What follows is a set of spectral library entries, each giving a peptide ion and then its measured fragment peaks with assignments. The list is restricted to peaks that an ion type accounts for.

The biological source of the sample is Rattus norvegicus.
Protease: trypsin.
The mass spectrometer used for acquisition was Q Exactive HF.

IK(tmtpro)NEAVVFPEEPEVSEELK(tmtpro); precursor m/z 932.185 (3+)
120.0807	19	F immonium
199.1077	16	internal PE-CO
216.0977	5	internal NE-CO
227.1026	45	internal PE
244.0927	14	internal NE
305.2144	20	tag ion
315.1299	15	internal NEA
326.1709	12	internal PEV
338.1346	6	internal PEE-H2O
356.1452	37	internal PEE
395.2433	10	b4++
414.1983	5	internal NEAV
451.3198	65	y1
471.7829	8	b6-NH3++
503.2134	9	internal FPEE
546.3944	19	b2
547.3533	7	internal K(tmtpro)N
564.4039	33	y2
582.2405	10	internal PEEPE
660.4359	10	b3
671.2870	5	internal PEVSEE
676.3955	20	internal K(tmtpro)NE
681.3096	9	internal PEEPEV
693.4491	30	y3
747.4321	22	internal K(tmtpro)NEA
789.4785	16	b4
822.4893	23	y4
860.5159	58	b5
909.5211	69	y5
959.5848	74	b6
1008.5914	23	y6
1030.6560	6	a7
1058.6531	66	b7
1137.6339	6	y7
1177.7271	10	a8
1205.7212	53	b8
1234.6854	100	y8
1363.7290	7	y9
1492.7705	5	y10
1560.8597	5	b11
1571.8159	10	y11-H2O
1589.8231	65	y11
1736.8925	19	y12
Confidence in the match: 0.99

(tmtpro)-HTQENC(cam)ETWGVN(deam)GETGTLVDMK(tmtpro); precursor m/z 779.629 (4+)
110.0711	2	H immonium
141.0657	2	internal TG-H2O
145.0607	3	internal N(deam)G-CO
159.0763	5	internal TG
159.0915	9	W immonium
173.0555	3	internal N(deam)G
187.1439	3	internal TL-CO
215.1025	3	internal VN(deam)
215.1389	2	internal TL
242.1134	7	internal TGT-H2O
260.1239	3	internal TGT
302.0982	9	internal N(deam)GE
305.2143	6	tag ion
328.1867	3	internal LVD
336.1903	3	b3++
403.1457	7	internal N(deam)GET
442.2733	11	b1
451.3198	55	y1
543.3208	6	b2
582.3605	52	y2
653.3670	3	b3-H2O
671.3800	9	b3
679.3766	4	y3-H2O
697.3875	100	y3
796.4559	54	y4
800.4224	16	b4
909.5403	9	y5
914.4647	21	b5
1046.4999	9	a6
1067.6104	3	y7
1074.4952	21	b6
1175.5427	8	a7
1186.5132	5	b7-NH3
1203.5385	46	b7
1258.5742	2	b20-H2O++
1276.5930	6	a8
1286.5747	72	b8-H2O
1304.5864	66	b8
1462.6714	16	a9
1472.6549	18	b9-H2O
1490.6656	18	b9
1519.6932	4	a10
1529.6746	39	b10-H2O
1547.6866	76	b10
1618.7614	11	a11
1628.7404	7	b11-H2O
1646.7551	30	b11
1761.7803	6	b12
1818.8058	6	b13
1929.8324	3	b14-H2O
1947.8458	9	b14
2030.8828	2	b15-H2O
2048.8923	3	b15
2188.9524	8	b17-H2O
Confidence in the match: 0.98

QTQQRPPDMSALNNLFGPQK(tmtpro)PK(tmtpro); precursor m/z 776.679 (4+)
120.0807	8	F immonium
228.1342	6	internal LN
229.0931	8	internal NN
230.1135	6	b2
305.2144	16	tag ion
342.1771	8	internal LNN
451.3200	55	y1
467.2300	4	b8-H2O++
548.3730	83	y2
625.3051	13	b5-NH3
642.3306	9	b5
658.4216	8	internal PQK(tmtpro)
934.4382	17	b8-NH3
951.4639	14	b8
980.6750	17	y3
1064.4896	5	b9-H2O
1065.4794	6	b9-NH3
1082.5046	7	b9
1108.7351	4	y4
1151.5239	13	b10-H2O
1152.5122	7	b10-NH3
1169.5319	8	b10
1205.7864	57	y5
1212.5770	10	a11
1222.5621	21	b11-H2O
1223.5497	16	b11-NH3
1240.5743	25	b11
1262.8083	100	y6
1325.6650	7	a12
1335.6461	8	b12-H2O
1336.6309	5	b12-NH3
1353.6592	17	b12
1409.8770	99	y7
1449.6899	17	b13-H2O
1467.7028	10	b13
1522.9622	16	y8
1563.7253	21	b14-H2O
1581.7423	8	b14
1637.0037	13	y9
1677.8076	10	b15-NH3
1694.8293	6	b15
1751.0474	11	y10
Confidence in the match: 0.99

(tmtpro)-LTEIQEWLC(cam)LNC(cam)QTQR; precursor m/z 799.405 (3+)
159.0917	75	W immonium
175.1190	11	y1
212.1030	2	internal QT-H2O
230.1137	4	internal QT
240.0981	3	internal QE-H2O
242.1500	5	internal IQ
246.1271	8	internal LC(cam)-CO
258.1087	11	internal QE
274.1223	6	internal LC(cam)
298.1184	2	internal EW-H2O
303.1776	5	y2
305.2145	4	tag ion
316.1294	2	internal EW
371.1930	2	internal EIQ
387.1992	2	y3-NH3
388.1651	3	internal C(cam)LN
390.3039	2	a1
404.2254	9	y3
418.2987	13	b1
501.3361	4	b2-H2O
515.2574	2	y4-NH3
519.3464	9	b2
532.2836	7	y4
620.3937	6	a3
630.3784	8	b3-H2O
648.3893	84	b3
675.2893	2	y5-NH3
692.3148	17	y5
733.4786	6	a4
743.4647	2	b4-H2O
761.4732	63	b4
789.3308	8	y6-NH3
806.3576	47	y6
861.5381	3	a5
889.5320	36	b5
902.4135	4	y7-NH3
919.4415	32	y7
990.5801	7	a6
1000.5636	2	b6-H2O
1001.5493	4	b6-NH3
1018.5747	100	b6
1062.4475	12	y8-NH3
1079.4729	91	y8
1175.5320	5	y9-NH3
1176.6584	4	a7
1192.5563	43	y9
1204.6539	17	b7
1317.7401	5	b8
1361.6104	2	y10-NH3
1378.6367	17	y10
1489.6595	2	y11-H2O
1507.6780	10	y11
Confidence in the match: 0.99

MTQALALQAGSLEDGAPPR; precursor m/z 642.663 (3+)
157.1336	9	internal AL-CO
158.0923	3	y1-NH3
172.1081	5	internal QA-CO
173.1284	12	internal SL-CO
175.1190	24	y1
185.1161	7	y3++
185.1284	11	internal AL
198.0874	5	internal AGS-H2O
200.1030	9	internal QA
201.1234	4	internal SL
205.1006	8	a2
212.1029	3	internal TQ-H2O
215.0850	5	b2-H2O
215.1390	5	internal LE-CO
216.0977	4	internal AGS
230.1136	8	internal TQ
233.0955	7	b2
242.1500	11	internal LQ
243.1340	6	internal LE
255.1452	7	y2-NH3
256.1657	10	internal ALA
272.1719	11	y2
301.1506	10	internal TQA
313.1873	15	internal QAL
343.1427	11	b3-H2O
352.1981	41	y3-NH3
361.1543	11	b3
369.2247	71	y3
384.2260	9	internal QALA
414.1810	3	b4-H2O
414.2341	6	internal TQAL
432.1913	20	b4
440.2617	10	y4
497.2832	100	y5
517.2811	4	a5
527.2661	5	b5-H2O
545.2758	14	b5
588.3181	3	a6
598.3012	15	b6-H2O
612.3099	64	y6
616.3125	38	b6
711.3852	6	b7-H2O
723.3423	14	y7-H2O
729.3970	17	b7
741.3533	84	y7
854.4368	24	y8
857.4551	7	b8
928.4915	3	b9
941.4691	23	y9
980.4797	10	y10-H2O
998.4907	53	y10
1051.5171	11	y11-H2O
1069.5284	49	y11
1179.5754	7	y12-H2O
1180.5627	7	y12-NH3
1197.5872	8	y12
Confidence in the match: 0.99